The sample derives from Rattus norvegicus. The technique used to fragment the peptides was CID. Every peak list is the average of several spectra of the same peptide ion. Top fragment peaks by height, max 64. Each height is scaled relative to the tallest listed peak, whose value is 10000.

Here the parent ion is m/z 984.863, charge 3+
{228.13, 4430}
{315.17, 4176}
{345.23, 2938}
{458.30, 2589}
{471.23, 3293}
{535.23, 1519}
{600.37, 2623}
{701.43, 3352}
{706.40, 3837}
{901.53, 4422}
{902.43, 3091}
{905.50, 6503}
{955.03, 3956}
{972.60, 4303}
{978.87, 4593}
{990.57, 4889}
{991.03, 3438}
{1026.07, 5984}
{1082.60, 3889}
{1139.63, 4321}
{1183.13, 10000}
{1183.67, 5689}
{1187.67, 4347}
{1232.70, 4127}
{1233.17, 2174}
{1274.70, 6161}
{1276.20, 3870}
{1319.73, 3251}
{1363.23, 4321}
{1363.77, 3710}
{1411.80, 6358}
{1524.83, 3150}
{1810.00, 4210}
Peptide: LNSSSVSNLAAVGDLLHSSQASLTAALGLR, 0.99
Formula: C125H214N38O44 | Cleavages seen: 21 of 29
Peak assignments: [(345.23, "y_3 +GLR"), (458.30, "y_4 +L"), (600.37, "y_6 +AA"), (701.43, "y_7 +T"), (901.53, "y_9 +SL"), (972.60, "y_10 +A"), (1187.67, "y_12 +SQ"), (1274.70, "y_13 +S"), (1411.80, "y_14 +H"), (706.40, "y_14++"), (1524.83, "y_15 +L"), (1810.00, "y_18 +GDL"), (905.50, "y_18++"), (955.03, "y_19++ +V"), (990.57, "y_20++ +A"), (1026.07, "y_21++ +A"), (1082.60, "y_22++ +L"), (1139.63, "y_23++ +N"), (1183.13, "y_24++ +S"), (1232.70, "y_25++ +V"), (1276.20, "y_26++ +S"), (1319.73, "y_27++ +S"), (1363.23, "y_28++ +S"), (228.13, "b_2 +LN"), (315.17, "b_3 +S"), (902.43, "b_9"), (991.03, "b_20++"), (471.23, "b_5-H2O"), (978.87, "precursor-H2O+++")]